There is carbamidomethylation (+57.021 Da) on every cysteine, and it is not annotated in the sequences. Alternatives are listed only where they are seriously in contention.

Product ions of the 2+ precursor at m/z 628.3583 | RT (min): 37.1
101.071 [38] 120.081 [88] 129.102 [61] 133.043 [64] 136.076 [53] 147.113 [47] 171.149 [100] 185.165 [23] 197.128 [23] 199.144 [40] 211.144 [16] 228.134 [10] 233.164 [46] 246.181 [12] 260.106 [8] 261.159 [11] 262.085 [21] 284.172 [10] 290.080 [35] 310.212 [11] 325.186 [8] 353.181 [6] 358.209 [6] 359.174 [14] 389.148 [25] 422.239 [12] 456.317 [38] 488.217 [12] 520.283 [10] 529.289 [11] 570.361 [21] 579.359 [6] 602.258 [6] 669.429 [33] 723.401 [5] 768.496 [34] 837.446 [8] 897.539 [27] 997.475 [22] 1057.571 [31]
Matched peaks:
171.149	a2
133.043	imm(C(cam))
129.102	y1-H2O
147.113	y1
199.144	b2
456.317	y4
290.080	int CE
768.496	y7
669.429	y6
1057.571	y9
897.539	y8
389.148	int VCE
570.361	y5
262.085	int CE-CO
211.144	int PL
359.174	b3
488.217	b4
246.181	y2
310.212	int PLV
529.289	y9++
520.283	y9-H2O++
325.186	int NPL
260.106	int VC
Candidate sequences:
- VVCEVVNPLVK (0.99)
Mods: only the fixed ones
Molecular formula: C56H98N14O16S
Theoretical neutral mass: 1254.7006 Da
Mass error: +1.2 ppm
Explained intensity: 65%
Backbone bonds with an ion: 8 of 10
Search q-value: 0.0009
Stretches of unproven order: P8-L9

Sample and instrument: Enzyme used for proteolysis: trypsin. Data were collected on Q Exactive HF.